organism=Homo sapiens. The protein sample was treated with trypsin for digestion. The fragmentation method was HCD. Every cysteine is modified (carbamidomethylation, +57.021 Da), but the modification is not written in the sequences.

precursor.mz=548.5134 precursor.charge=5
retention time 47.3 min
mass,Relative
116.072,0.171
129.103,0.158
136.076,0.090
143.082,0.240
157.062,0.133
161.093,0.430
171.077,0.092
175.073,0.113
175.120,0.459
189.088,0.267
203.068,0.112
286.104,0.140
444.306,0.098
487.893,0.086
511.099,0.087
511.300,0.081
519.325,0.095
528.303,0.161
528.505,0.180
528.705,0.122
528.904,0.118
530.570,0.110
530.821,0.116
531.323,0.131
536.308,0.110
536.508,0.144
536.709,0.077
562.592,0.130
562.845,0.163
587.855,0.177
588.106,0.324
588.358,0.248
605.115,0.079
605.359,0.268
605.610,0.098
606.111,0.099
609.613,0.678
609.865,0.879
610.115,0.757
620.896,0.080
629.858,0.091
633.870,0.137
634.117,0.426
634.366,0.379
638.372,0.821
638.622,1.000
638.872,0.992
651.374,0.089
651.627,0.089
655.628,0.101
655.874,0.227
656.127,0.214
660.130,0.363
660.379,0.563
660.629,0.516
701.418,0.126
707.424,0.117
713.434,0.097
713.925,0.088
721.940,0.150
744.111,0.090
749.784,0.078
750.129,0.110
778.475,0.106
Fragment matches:
imm Y: 136.076
a2: 161.093
b2-H2O: 171.077
y1: 175.120
b2: 189.088
b3-H2O: 286.104
y3: 444.306
y20 5+: 487.893
y13 3+: 519.325
y22 5+: 528.303
y22 5+ 13C: 528.505
y22 5+ 13C2: 528.705
y22 5+ 13C3: 528.904
y10-NH3 2+: 620.896
y12-NH3 2+: 713.434
y12 2+: 721.940
y18 3+: 749.784
y13 2+: 778.475
ID: TSDSTKMRIYLGQLQRGLFVIRR
Estimated probability: 90%
Molecular formula: C120H204N38O33S
Share of listed intensity explained: 19%
Bond coverage: 8 of 22
Protein: Sin3 histone deacetylase corepressor complex component SDS3 (SUDS3, Q9H7L9)
Protein's organism: Homo sapiens
Neutral mass: 2737.531 Da